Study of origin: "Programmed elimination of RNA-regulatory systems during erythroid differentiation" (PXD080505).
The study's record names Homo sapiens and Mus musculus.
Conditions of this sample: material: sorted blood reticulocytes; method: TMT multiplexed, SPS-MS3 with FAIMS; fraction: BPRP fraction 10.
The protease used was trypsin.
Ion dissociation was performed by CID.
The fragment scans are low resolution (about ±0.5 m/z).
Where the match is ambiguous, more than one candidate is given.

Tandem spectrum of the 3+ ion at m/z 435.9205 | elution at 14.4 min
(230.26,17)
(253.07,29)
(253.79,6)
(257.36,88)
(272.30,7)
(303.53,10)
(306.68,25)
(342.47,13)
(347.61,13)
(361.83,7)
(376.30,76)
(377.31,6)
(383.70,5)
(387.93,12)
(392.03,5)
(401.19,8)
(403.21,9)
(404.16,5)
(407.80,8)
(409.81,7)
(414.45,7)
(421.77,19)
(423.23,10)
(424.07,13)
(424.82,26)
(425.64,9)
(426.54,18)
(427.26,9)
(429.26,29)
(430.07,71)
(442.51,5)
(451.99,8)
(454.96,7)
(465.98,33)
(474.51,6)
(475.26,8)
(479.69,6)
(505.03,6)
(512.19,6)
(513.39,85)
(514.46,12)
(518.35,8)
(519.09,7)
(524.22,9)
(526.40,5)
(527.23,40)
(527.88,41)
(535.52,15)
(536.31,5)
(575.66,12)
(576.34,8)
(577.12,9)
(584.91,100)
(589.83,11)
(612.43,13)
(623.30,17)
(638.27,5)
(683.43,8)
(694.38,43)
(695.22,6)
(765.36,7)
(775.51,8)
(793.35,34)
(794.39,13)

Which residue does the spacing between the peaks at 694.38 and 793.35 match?
The gap is 98.97, which matches valine (V), residue mass 99.07.

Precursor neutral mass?
Subtract 1.00728 from the m/z and multiply the result by 3: 1304.740 Da.

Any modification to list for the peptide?
Yes. To report: a TMT 6/10/11-plex tag on K10.

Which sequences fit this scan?
HDGITVAVHK(+229.16) (99%)

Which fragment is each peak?
253.07 is b2; 257.36 is y2^2; 306.68 is y3^2; 342.47 is y4^2; 347.61 is b7^2; 376.30 is y1; 377.31 is y1 iso1; 423.23 is b4; 430.07 is precursor-H2O^3; 442.51 is y6^2; 465.98 is b9^2; 513.39 is y2; 514.46 is y2 iso1; 524.22 is b5; 527.23 is y8^2; 584.91 is y9^2; 612.43 is y3; 623.30 is b6; 683.43 is y4; 694.38 is b7; 695.22 is b7 iso1; 793.35 is b8; 794.39 is b8 iso1

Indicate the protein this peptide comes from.
Ragulator complex protein LAMTOR5 (LAMTOR5, O43504, Homo sapiens), residues 79 to 88 (other genes whose proteins hold it: 1).

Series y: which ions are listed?
y1, y2, y3, y4, y6, y8 and y9.

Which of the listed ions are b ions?
b2, b4, b5, b6, b7, b8 and b9.

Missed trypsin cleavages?
No missed sites.